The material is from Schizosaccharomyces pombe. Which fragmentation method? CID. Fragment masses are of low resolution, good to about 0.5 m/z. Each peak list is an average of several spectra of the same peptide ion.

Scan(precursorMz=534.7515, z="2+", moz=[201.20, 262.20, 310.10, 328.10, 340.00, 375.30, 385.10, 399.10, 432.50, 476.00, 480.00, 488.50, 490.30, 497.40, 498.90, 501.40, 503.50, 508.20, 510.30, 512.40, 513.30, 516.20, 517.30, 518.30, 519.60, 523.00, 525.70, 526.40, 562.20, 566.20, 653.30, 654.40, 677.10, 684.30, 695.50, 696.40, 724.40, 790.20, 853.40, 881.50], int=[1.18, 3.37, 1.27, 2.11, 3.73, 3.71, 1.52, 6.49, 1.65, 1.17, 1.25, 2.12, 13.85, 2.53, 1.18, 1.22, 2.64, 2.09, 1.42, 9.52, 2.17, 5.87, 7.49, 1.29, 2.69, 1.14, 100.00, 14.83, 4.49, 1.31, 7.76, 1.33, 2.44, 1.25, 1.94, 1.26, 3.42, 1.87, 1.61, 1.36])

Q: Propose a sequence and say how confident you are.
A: QSEAYDLSR 0.99

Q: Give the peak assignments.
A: 262.20 [y2]; 328.10 [b3-NH3]; 375.30 [y3]; 399.10 [b4-NH3]; 490.30 [y4]; 525.70 [parent-H2O 2+]; 562.20 [b5-NH3]; 653.30 [y5]; 654.40 [y5 isotope]; 724.40 [y6]

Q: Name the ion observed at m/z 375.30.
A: m/z 375.30: y3, the last 3 residues (LSR), charge 1+.

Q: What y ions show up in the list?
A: y2, y3, y4, y5 and y6.